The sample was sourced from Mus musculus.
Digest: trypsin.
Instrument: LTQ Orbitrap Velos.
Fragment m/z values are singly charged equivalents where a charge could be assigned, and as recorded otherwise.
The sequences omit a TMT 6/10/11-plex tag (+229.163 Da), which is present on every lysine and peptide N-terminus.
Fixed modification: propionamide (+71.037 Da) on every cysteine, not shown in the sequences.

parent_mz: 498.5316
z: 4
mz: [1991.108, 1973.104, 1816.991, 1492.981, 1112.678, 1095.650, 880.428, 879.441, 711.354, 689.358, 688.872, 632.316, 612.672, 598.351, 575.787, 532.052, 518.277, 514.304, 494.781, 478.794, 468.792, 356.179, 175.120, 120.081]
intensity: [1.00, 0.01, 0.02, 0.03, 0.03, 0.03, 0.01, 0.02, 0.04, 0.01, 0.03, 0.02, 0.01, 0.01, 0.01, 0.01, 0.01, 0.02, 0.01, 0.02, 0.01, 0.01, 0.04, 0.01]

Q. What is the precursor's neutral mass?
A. M = (m/z − 1.00728) × 4 = 1990.097 Da.

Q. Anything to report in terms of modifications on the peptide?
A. No, there is none to report.

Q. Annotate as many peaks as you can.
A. y1 +R 175.120, y5 711.354, y5++ 356.179, y7 +PA 879.441, y8++ +R 518.277, y9++ +D 575.787, y10++ +I 632.316, y11++ +L 688.872, b7++ 478.794, b8 +R 1112.678, b12+++ 514.304, b14 +FE 1816.991, b4-NH3 598.351, b8-NH3 1095.650, precursor 1991.108, immonium F 120.081

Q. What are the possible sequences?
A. RASALIDRPAPYFER (almost certain, 99%)

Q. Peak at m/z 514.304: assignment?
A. The ion b12+++ accounts for m/z 514.304: the first 12 residues (RASALIDRPAPY), charge 3+.

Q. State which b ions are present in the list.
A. b7, b8, b12 and b14.

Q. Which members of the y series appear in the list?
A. y1, y5, y7, y8, y9, y10 and y11.

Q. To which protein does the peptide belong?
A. Band 4.1-like protein 3 (Epb41l3, Q9WV92), residues 426 to 440 (shared; other genes: 1).